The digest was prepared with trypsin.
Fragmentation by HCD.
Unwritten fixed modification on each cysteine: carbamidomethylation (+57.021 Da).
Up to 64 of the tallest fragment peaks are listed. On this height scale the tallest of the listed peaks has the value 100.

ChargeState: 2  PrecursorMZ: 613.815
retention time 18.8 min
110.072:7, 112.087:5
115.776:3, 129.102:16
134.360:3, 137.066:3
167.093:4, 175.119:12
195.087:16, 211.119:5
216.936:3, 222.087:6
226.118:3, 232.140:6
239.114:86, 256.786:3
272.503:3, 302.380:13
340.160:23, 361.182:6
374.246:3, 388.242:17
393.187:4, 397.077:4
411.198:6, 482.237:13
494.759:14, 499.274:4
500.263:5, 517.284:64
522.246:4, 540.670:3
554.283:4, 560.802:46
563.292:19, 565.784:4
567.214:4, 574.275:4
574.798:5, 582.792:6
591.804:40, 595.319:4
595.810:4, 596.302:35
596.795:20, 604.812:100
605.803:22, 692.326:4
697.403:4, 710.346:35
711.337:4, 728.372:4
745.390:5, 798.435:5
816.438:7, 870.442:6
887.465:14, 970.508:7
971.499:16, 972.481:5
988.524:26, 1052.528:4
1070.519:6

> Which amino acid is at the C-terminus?
Arginine, R.

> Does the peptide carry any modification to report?
None to report.

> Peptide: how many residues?
Residues: 11.

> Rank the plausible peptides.
THTAAIDERGR 0.99

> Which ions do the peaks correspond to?
immonium H: 110.072
immonium R-NH3: 112.087
y1: 175.119
a2: 211.119
y2: 232.140
b2: 239.114
b3: 340.160
y3: 388.242
b4-H2O: 393.187
b4: 411.198
b5: 482.237
y9 2+: 494.759
y4-H2O: 499.274
y4-NH3: 500.263
y4: 517.284
y10-H2O 2+: 554.283
y10 2+: 563.292
b6: 595.319
prec-H2O 2+: 604.812
b7-H2O: 692.326
b7: 710.346
y6-NH3: 728.372
y6: 745.390
y7-H2O: 798.435
y7: 816.438
y8-NH3: 870.442
y8: 887.465
y9-H2O: 970.508
y9-NH3: 971.499
y9: 988.524
b10: 1052.528

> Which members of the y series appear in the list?
y1, y2, y3, y4, y6, y7, y8, y9 and y10.

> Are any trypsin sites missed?
1, after R9.

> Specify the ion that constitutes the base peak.
m/z 604.812 is prec-H2O 2+: the whole peptide after loss of water.